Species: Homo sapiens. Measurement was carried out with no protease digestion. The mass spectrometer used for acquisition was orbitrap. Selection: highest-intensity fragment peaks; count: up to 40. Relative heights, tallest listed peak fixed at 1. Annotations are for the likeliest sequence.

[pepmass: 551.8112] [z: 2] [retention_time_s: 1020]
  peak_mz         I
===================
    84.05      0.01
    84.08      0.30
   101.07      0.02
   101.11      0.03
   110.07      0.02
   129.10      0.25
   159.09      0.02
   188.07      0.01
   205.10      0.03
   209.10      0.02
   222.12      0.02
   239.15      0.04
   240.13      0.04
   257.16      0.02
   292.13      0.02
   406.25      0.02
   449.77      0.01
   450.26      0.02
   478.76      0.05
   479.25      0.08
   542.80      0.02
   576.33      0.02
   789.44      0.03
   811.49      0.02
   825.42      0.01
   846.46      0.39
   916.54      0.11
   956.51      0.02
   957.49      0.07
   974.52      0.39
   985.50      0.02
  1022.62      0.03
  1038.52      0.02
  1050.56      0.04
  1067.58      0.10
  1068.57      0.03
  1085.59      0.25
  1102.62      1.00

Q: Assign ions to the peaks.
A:
ion	m/z
y1+ +W	205.10
y2+ +S	292.13
y4+ +RK	576.33
y6+ +NV	789.44
y7+ +G	846.46
y8+ +Q	974.52
b2+ +KQ	257.16
b7+	811.49
b7++	406.25
b8++ +S	449.77
y8-H2O+	956.51
y8-NH3+	957.49
y8-H2O++	478.76
y8-NH3++	479.25
b2-H2O+	239.15
b2-NH3+	240.13
a1+	101.11
precursor-H2O++	542.80
precursor+	1102.62
Imm-Q-NH3	84.05
Imm-K-NH3	84.08
Imm-Q	101.07
Imm-W	159.09

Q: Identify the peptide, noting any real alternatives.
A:
#1 KQGNVRKSW	0.99

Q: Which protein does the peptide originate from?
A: Pleckstrin homology domain-containing family A member 2 (PLEKHA2, Q9HB19), residues 207 to 215.

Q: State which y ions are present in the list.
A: y1, y2, y4, y6, y7 and y8.